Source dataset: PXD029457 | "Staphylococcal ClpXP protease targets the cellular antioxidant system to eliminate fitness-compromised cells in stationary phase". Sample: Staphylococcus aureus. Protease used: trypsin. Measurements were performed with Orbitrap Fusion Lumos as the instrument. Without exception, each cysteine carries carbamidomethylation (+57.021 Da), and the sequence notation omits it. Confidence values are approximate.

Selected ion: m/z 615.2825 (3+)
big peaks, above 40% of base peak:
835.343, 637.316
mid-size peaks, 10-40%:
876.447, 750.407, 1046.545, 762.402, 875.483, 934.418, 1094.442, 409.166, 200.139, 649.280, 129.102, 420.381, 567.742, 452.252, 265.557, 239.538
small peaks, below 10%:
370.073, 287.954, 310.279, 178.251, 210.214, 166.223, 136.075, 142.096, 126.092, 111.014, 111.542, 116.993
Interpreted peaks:
mz,ion
835.343,y7+
637.316,b6+
750.407,b7+
934.418,y8+
1094.442,y9+
409.166,b4-H2O+
649.280,y5+
Sequences that fit:
- HGMTPIICVGETDEER (strong)
Mods: only the fixed ones
Formula: C75H122N22O28S2
Precursor mass error: +0.9 ppm
Share of listed intensity explained: 46%
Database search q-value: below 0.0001
Precursor neutral mass: 1842.826 Da
Order not shown by the fragments: H1-I6, G10-E11, T12-R16